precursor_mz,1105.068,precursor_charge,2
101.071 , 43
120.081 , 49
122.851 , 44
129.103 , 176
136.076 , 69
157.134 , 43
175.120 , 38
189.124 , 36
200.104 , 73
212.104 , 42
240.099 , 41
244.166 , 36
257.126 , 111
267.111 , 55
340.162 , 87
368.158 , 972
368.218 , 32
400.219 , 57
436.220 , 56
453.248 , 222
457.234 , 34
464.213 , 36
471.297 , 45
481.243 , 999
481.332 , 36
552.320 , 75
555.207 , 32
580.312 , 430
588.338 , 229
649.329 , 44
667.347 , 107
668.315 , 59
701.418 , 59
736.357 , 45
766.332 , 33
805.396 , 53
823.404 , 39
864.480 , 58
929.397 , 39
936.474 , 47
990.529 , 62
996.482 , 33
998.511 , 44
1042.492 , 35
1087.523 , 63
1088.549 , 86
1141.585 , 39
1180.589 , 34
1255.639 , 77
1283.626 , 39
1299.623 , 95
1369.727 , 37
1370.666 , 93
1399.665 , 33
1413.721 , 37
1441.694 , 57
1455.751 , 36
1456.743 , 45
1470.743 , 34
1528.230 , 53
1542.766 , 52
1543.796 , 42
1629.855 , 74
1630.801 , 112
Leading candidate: (pyro)-QGAQLVSSSIDFEYIKEAAGL, 99%
Formula: C99H153N23O34
Monoisotopic mass: 2208.0950 Da
Explained intensity: 69%
Cleavages seen: 11 of 20
Observed mass: 2208.121 Da
Residues the ladder does not order: Q1-A3, S9-I10, D11-E13, K16-A19, G20-L21
Fragment annotation:
101.071 , 43 imm. Q
120.081 , 49 imm. F
122.851 , 44 unknown
129.103 , 176 unknown
136.076 , 69 imm. Y
157.134 , 43 unknown
175.120 , 38 unknown
189.124 , 36 y2
200.104 , 73 internal-AQ
212.104 , 42 a3
240.099 , 41 b3
244.166 , 36 unknown
257.126 , 111 internal-GAQ
267.111 , 55 unknown
340.162 , 87 a4
368.158 , 972 b4
368.218 , 32 unknown
400.219 , 57 internal-KEAA
436.220 , 56 unknown
453.248 , 222 a5
457.234 , 34 unknown
464.213 , 36 b5-NH3
471.297 , 45 unknown
481.243 , 999 b5
481.332 , 36 unknown
552.320 , 75 a6
555.207 , 32 internal-DFEY
580.312 , 430 b6
588.338 , 229 y6
649.329 , 44 b7-H2O
667.347 , 107 b7
668.315 , 59 unknown
701.418 , 59 y7
736.357 , 45 b8-H2O
766.332 , 33 unknown
805.396 , 53 unknown
823.404 , 39 b9-H2O
864.480 , 58 y8
929.397 , 39 unknown
936.474 , 47 b10-H2O
990.529 , 62 unknown
996.482 , 33 unknown
998.511 , 44 unknown
1042.492 , 35 unknown
1087.523 , 63 unknown
1088.549 , 86 unknown
1141.585 , 39 unknown
1180.589 , 34 unknown
1255.639 , 77 y11
1283.626 , 39 unknown
1299.623 , 95 unknown
1369.727 , 37 unknown
1370.666 , 93 unknown
1399.665 , 33 unknown
1413.721 , 37 unknown
1441.694 , 57 unknown
1455.751 , 36 y13
1456.743 , 45 y13 M+1
1470.743 , 34 unknown
1528.230 , 53 unknown
1542.766 , 52 y14
1543.796 , 42 unknown
1629.855 , 74 unknown
1630.801 , 112 unknown

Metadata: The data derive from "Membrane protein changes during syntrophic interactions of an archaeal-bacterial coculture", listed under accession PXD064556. Species in the dataset: Nitratidesulfovibrio vulgaris str. Hildenborough and Methanococcus maripaludis S2. The sample: material: whole cells; medium: CCMA medium, anaerobic, 37 °C; time: stationary phase. Protein digestion was performed with trypsin. Setup: Orbitrap Exploris 480, HCD.